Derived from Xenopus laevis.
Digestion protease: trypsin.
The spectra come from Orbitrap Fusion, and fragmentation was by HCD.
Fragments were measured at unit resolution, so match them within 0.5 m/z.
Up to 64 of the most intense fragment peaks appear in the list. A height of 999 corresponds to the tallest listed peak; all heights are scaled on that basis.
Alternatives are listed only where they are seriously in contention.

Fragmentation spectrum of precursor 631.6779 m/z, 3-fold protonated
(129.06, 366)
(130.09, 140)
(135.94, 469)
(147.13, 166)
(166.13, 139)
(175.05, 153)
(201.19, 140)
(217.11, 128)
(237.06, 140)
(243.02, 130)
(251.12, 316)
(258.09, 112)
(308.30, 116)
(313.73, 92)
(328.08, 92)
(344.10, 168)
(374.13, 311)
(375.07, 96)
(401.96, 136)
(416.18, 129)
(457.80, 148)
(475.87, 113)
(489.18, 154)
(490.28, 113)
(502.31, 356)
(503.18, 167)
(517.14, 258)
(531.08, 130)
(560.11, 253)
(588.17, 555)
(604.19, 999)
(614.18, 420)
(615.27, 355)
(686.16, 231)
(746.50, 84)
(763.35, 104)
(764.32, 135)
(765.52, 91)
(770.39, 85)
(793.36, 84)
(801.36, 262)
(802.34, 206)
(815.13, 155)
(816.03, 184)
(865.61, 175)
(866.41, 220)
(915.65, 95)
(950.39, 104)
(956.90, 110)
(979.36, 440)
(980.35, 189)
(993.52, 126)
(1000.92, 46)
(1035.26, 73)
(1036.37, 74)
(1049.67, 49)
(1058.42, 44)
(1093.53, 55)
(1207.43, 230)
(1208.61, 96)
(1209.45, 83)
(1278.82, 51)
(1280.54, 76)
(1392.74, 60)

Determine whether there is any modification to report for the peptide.
Nope.

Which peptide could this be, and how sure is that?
{"YTTRLQSEIDALKAQR": 0.99}

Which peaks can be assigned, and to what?
ion	m/z
y(1)	175.05
y(3)	374.13
y(4)	502.31
y(5)	615.27
y(5)++	308.30
y(7)	801.36
y(8)++	457.80
y(13)++	764.32
y(14)++	815.13
y(15)++	865.61
b(6)	763.35
b(8)	979.36
b(10)	1207.43
b(10)++	604.19
b(14)+++	531.08
a(2)	237.06
y(12)++ or y(6)	686.16
imm. Y	135.94
y(3) isotope	375.07
b(8) isotope	980.35
b(10) isotope	1208.61

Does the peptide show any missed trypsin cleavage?
2 missed, following R4 and K13.

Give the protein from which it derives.
Keratin, type II cytoskeletal 8 (P08776), residues 321 to 336 (other genes whose proteins hold it: 2).

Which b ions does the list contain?
b6, b8, b10 and b14.